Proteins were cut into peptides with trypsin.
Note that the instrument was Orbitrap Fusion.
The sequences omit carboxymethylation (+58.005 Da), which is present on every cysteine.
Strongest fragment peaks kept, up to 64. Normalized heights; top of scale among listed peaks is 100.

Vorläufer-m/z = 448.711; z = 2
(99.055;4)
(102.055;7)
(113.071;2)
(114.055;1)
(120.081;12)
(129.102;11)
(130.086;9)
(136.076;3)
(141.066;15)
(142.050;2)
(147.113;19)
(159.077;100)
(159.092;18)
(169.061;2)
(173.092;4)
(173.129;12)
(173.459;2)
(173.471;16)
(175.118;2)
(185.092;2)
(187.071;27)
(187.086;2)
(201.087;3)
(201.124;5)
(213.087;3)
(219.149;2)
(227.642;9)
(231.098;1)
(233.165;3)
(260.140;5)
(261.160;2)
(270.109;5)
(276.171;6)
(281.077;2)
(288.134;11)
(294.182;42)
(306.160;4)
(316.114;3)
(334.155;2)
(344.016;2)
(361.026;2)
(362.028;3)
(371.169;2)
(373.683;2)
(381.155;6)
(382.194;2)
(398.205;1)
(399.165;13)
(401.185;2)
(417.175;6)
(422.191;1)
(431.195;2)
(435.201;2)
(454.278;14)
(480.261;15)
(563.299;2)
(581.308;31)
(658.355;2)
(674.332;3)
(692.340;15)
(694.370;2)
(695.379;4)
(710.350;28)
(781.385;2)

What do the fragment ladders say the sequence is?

The precursor at m/z 448.711, charge 2+, has a neutral mass of 895.407 Da.

In the y series, reading runs from the C-terminus and begins at water plus a proton (19.018):
y1 147.113: +128.095 = K
y2 294.182: +147.069 = F
y3 480.261: +186.079 = W
y4 581.308: +101.047 = T
y5 710.350: +129.042 = E
y6 781.385: +71.035 = A
Intact peptide (MH+) less the final y ion: 115.03 = D

The b ladder begins at 1.007 (a proton) and is read from the N-terminus:
b? 187.071: +186.064 = tentatively W, or A + D, or E + G, order unknown
b? 316.114: +129.043 = E

The sequence assigned to this spectrum is DAETWFK, and its computed mass is 895.408 Da.

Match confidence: 0.99
Marked peaks: 147.113 y(1), 294.182 y(2), 480.261 y(3), 581.308 y(4), 710.350 y(5), 781.385 y(6), 187.071 b(2), 316.114 b(3), 129.102 y(1)-H2O, 130.086 y(1)-NH3, 276.171 y(2)-H2O, 563.299 y(4)-H2O, 692.340 y(5)-H2O, 382.194 y(6)-H2O 2+, 169.061 b(2)-H2O, 159.077 a(2), 173.092 AE-CO internal, 201.087 AE internal, 213.087 ET-H2O internal, 231.098 ET internal, 260.140 TW-CO internal, 288.134 TW internal, 306.160 WF-CO internal, 334.155 WF internal, 399.165 ETW-H2O internal, 417.175 ETW internal, 435.201 TWF internal, 102.055 imm E, 120.081 imm F, 159.092 imm W